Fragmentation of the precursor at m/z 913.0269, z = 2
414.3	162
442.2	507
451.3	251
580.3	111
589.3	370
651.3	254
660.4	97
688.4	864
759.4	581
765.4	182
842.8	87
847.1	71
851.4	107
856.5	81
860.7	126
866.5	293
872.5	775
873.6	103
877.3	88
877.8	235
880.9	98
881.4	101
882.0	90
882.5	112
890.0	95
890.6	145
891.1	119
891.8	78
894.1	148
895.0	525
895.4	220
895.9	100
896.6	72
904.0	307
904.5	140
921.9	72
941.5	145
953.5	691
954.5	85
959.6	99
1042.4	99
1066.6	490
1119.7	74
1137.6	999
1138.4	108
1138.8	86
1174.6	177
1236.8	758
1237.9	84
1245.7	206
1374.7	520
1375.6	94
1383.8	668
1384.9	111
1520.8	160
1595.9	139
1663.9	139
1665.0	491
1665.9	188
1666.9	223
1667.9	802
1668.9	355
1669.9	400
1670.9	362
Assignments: 414.3 -> a1, 442.2 -> b1, 451.3 -> y1, 580.3 -> y2, 589.3 -> b2, 651.3 -> y3, 660.4 -> a3, 688.4 -> b3, 759.4 -> b4, 765.4 -> y4, 866.5 -> y5, 872.5 -> b5, 873.6 -> b5 iso1, 904.0 -> parent-H2O++, 941.5 -> b6-H2O, 953.5 -> y6, 954.5 -> y6 iso1, 959.6 -> b6, 1066.6 -> y7, 1119.7 -> y8-H2O, 1137.6 -> y8, 1174.6 -> b8, 1236.8 -> y9, 1237.9 -> y9 iso1, 1245.7 -> b9, 1374.7 -> b10, 1375.6 -> b10 iso1, 1383.8 -> y10, 1384.9 -> y10 iso1
Possible sequences:
- (+304.21)-HFVALSTNAEK(+304.21), probability 99%
PTMs: a TMTpro tag on the N-terminus and a TMTpro tag on K11
Calculated mass: 1824.0391 Da
Error: +0.1 ppm
Matched intensity: 61%
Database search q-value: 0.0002
Protein: Glucose-6-phosphate isomerase (pgi, A0A291Q622)
Protein positions: 243-253
Measured neutral mass: 1824.039 Da
Residues the ladder does not order: none

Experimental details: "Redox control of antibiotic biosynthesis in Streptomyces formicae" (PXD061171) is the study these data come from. The sample derives from Streptomyces formicae. The protein sample was treated with trypsin for digestion. The fragmentation method was CID, and the measurements were made on Orbitrap Eclipse. MS2 resolution: low (0.5 m/z tolerance).